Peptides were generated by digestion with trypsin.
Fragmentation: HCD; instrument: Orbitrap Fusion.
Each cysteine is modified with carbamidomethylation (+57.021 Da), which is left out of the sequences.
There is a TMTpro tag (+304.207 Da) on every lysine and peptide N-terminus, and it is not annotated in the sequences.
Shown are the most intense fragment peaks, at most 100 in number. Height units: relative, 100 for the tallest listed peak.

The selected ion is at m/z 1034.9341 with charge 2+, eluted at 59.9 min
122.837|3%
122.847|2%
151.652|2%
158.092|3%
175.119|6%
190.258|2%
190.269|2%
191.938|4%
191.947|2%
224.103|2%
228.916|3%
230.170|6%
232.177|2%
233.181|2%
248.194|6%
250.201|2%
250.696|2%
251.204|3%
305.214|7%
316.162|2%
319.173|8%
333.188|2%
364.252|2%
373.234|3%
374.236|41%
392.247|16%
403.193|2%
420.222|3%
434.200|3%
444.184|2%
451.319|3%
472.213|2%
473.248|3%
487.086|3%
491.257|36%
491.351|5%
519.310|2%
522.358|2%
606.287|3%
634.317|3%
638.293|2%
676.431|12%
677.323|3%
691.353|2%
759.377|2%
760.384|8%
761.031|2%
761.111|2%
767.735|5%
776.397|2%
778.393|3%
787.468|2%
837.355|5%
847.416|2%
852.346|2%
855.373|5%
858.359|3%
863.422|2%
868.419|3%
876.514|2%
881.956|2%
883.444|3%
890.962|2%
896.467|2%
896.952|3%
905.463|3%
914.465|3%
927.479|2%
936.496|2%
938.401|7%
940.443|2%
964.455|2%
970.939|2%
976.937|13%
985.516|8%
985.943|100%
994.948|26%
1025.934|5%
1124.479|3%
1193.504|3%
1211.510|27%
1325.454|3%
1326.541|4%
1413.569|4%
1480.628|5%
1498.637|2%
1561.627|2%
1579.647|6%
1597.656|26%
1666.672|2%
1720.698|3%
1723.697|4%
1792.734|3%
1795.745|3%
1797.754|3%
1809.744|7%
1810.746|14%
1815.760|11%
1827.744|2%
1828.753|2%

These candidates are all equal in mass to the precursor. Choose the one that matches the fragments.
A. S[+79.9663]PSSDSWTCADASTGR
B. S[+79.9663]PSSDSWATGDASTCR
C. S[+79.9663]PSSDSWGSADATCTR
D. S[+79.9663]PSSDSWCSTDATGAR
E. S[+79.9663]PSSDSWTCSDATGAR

A, sequence S[+79.9663]PSSDSWTCADASTGR.

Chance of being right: 99%
Fragment assignments: 985.943 = p-H3PO4^2+ | 491.257 = y5 | 1211.510 = y11 | 1597.656 = y15 | 760.384 = b5-H3PO4 | 305.214 = intact tag | 938.401 = y9 | 1579.647 = y15-H2O | 175.119 = y1 | 837.355 = y8 | 1480.628 = b11-H3PO4 | 1025.934 = p-H2O^2+ | 1413.569 = y13 | 1326.541 = y12 | 606.287 = y6 | 677.323 = y7 | 858.359 = b5 | 1193.504 = y11-H2O | 473.248 = y5-H2O | 420.222 = y4 | 1124.479 = y10 | 158.092 = y1-NH3 | 333.188 = y3 | 847.416 = b6-H3PO4 | 316.162 = y3-NH3 | 403.193 = y4-NH3 | 638.293 = b3-H2O | 472.213 = b1